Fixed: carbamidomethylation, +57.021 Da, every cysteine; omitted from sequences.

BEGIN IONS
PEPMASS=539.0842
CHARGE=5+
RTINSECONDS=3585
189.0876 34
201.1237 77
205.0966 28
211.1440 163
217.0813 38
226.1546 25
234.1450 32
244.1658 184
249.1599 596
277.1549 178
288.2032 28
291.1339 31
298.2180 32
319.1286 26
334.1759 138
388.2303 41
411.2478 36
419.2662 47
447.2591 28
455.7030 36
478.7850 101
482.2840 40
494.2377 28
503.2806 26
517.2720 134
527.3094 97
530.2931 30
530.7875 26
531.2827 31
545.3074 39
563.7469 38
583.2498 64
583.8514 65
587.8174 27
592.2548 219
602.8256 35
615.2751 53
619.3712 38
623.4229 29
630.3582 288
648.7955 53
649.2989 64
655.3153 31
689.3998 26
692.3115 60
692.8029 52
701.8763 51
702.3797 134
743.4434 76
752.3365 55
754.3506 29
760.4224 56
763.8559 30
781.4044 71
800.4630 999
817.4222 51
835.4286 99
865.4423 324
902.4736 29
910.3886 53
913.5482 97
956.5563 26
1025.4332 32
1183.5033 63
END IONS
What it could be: {"KKGPLVFGEPIAASLGTDGTHYW[+31.9898]SK": 0.85, "none of these": 0.15}
Elemental formula: C123H187N31O37 | Theoretical neutral mass: 2690.3704 Da | Mass error: +5.3 ppm | Backbone bonds with an ion: 14 of 24 | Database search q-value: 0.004
Interpreted peaks: 234.1450 -> y2 +SK, 615.2751 -> y4 +YW[+31.9898], 752.3365 -> y5 +H, 455.7030 -> y7 2+ +GT, 1025.4332 -> y8 +D, 563.7469 -> y9 2+ +T, 1183.5033 -> y10 +G, 592.2548 -> y10 2+, 648.7955 -> y11 2+ +L, 692.3115 -> y12 2+ +S, 623.4229 -> b6, 956.5563 -> b9 +FGE, 478.7850 -> b9 2+, 527.3094 -> b10 2+ +P, 583.8514 -> b11 2+ +I, 619.3712 -> b12 2+ +A, 583.2498 -> y10-H2O 2+, 754.3506 -> y14-H2O 2+, 689.3998 -> b14-H2O 2+, 649.2989 -> y11 2+ 13C

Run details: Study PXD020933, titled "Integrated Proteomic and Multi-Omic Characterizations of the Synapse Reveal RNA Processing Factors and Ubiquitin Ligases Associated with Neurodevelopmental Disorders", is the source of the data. Species in the dataset: Homo sapiens and Mus musculus. PSD fractionation (sucrose/Triton/deoxycholate) or antibody immunoprecipitation from cortex lysate; SDS-PAGE, gel slices trypsin-digested, peptides extracted, stage-tip desalting; nanoLC (EASY-nLC1200) on Q Exactive Plus Orbitrap. Sample conditions: strain: hiPSC-derived induced neurons; material: induced neurons; time: 3 weeks; extract: postsynaptic density fraction. Peptides were generated by digestion with trypsin. MS/MS fragmentation: HCD.